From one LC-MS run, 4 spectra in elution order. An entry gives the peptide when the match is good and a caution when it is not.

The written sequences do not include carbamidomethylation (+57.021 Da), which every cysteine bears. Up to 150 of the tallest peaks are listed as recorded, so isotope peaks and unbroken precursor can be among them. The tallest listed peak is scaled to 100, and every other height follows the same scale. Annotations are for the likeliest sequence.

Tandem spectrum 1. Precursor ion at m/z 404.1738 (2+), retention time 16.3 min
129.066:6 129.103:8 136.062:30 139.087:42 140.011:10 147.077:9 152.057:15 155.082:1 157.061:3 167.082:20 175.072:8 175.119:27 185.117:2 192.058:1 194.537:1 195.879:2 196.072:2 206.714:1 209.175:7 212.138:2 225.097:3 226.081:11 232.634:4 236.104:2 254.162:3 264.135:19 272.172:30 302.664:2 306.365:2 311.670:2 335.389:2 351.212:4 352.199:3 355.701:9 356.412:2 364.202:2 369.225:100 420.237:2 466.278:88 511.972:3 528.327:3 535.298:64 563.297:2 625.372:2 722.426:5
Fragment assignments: y1 = 175.119, y2 = 272.172, y3 = 369.225, y4 = 466.278, b2 = 175.072, y2-H2O = 254.162, y3-H2O = 351.212, y3-NH3 = 352.199, y5-H3PO4 = 535.298, y6-H3PO4++ = 311.670, b2-H2O = 157.061, a2 = 147.077
Likeliest peptide: SSS[+79.9663]PPPR (near certain, 99%)
Explained intensity: 60%

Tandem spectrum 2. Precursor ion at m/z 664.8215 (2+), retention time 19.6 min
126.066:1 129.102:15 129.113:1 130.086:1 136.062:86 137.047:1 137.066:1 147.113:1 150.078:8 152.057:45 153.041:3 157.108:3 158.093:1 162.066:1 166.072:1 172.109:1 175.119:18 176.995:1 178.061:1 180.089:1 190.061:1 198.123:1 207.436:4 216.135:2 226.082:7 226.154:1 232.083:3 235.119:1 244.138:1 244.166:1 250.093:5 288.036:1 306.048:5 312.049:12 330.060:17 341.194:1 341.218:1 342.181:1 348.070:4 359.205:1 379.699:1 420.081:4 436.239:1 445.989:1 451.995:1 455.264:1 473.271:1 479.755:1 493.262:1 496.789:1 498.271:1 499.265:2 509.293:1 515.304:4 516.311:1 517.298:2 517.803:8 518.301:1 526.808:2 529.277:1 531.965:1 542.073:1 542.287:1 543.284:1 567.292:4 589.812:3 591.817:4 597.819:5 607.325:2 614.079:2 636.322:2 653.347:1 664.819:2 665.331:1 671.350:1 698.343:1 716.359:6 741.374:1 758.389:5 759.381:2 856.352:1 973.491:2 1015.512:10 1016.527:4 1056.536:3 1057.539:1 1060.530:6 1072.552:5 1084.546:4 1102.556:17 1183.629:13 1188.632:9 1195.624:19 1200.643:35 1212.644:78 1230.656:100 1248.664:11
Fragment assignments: y1 = 175.119, y4 = 515.304, b2 = 216.135, b5 = 473.271, y1-H2O = 157.108, y1-NH3 = 158.093, y4-NH3 = 498.271, y6-H3PO4 = 671.350, y7-H3PO4 = 758.389, y7-H3PO4++ = 379.699, y8-H3PO4++ = 436.239, y9-H3PO4++ = 479.755, y11-H3PO4 = 1102.556, b2-H2O = 198.123, b4-H2O = 342.181, b5-H2O = 455.264, b6-H2O = 542.287, b8-H3PO4 = 716.359, b11-H3PO4 = 1056.536, p++ = 664.819, R immonium = 129.113, y4 isotope = 516.311, b11-H3PO4 isotope = 1057.539
Likeliest peptide: KSGSISSS[+79.9663]PSRR (toss-up, 60%); alternatively KSGSISS[+79.9663]SPSRR (long shot, 20%); alternatively KSGSIS[+79.9663]SSPSRR (long shot, 10%)
Too few site-determining ions to place the modification firmly.
Protein: Delta(14)-sterol reductase LBR (Lbr, Q3U9G9)

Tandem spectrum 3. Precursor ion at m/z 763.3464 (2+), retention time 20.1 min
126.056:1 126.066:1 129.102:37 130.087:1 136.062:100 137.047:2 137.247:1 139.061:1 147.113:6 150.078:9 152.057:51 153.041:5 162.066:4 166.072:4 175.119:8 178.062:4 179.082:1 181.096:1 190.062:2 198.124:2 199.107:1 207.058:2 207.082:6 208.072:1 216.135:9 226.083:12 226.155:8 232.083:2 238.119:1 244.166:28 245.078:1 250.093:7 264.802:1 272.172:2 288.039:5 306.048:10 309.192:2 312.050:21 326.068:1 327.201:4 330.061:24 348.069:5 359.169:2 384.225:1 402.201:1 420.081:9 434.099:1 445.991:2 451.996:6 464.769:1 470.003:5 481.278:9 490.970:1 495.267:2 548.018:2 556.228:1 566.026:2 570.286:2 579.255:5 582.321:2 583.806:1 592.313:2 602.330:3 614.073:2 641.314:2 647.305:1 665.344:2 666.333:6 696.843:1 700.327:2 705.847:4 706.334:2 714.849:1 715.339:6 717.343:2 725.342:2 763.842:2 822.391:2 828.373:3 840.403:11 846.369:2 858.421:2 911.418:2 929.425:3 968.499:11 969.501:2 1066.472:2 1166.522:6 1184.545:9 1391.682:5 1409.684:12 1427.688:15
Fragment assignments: y1 = 147.113, y2 = 244.166, y5 = 579.255, y9 = 1066.472, y11++ = 641.314, b2 = 245.078, b6 = 717.343, b6++ = 359.169, b7 = 846.369, y1-H2O = 129.102, y1-NH3 = 130.087, y2-H2O = 226.155, y3-H3PO4 = 327.201, y4-H3PO4 = 384.225, y5-H3PO4 = 481.278, y6-H3PO4 = 582.321, y8-H3PO4 = 840.403, y9-H3PO4 = 968.499, y11-H3PO4++ = 592.313, b5-H2O = 570.286, b6-NH3 = 700.327, b7-H2O = 828.373, b8-H2O = 929.425, b11-H3PO4 = 1184.545, y9-H3PO4 isotope = 969.501
Likeliest peptide: EDSKKEETPGT[+79.9663]PK (near certain, 99%)
Explained intensity: 28%; Protein: Translocation protein SEC62 (Sec62, Q8BU14)

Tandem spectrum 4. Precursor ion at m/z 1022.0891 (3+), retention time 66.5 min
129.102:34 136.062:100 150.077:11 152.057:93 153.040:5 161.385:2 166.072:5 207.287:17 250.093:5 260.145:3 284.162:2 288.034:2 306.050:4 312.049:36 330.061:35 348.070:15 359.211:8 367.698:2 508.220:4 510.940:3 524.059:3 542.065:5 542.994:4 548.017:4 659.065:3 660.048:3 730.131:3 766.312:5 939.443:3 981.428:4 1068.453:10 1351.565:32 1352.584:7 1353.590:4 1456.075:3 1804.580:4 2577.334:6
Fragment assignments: y4 = 508.220, y6 = 766.312, y8 = 981.428, y9 = 1068.453, y12 = 1351.565, b2 = 260.145, b3 = 359.211, y1-H2O = 129.102
Likeliest peptide: MKVENDENNETLS[+79.9663]EPGESSKEENCSK (likely, 65%); alternatively MKVENDENNET[+79.9663]LSEPGESSKEENCSK (long shot, 25%)
Too few site-determining ions to place the modification firmly.
Protein: Swi5-dependent recombination DNA repair protein 1 homolog (Sfr1, Q8BP27)

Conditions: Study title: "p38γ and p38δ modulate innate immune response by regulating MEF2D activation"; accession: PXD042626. Species: Mus musculus. The study asks which substrates the alternative p38 kinases p38γ and p38δ phosphorylate in LPS-stimulated macrophages, using mice expressing kinase-inactive p38γ and lacking p38δ (KIKO), double knockout mice and wild type. Peritoneal macrophages, unstimulated or LPS-stimulated, were compared by phosphoproteomics in triplicate. Peritoneal macrophage lysate (0.5 mg) reduced with TCEP, alkylated with chloroacetamide, trypsin digested; TiO2 phosphopeptide enrichment, HLB desalting; nano reversed-phase LC 240-min gradient, Q Exactive, top-12 data-dependent HCD; PEAKS search. Digest: trypsin. Tandem mass spectra were obtained on Q Exactive HF.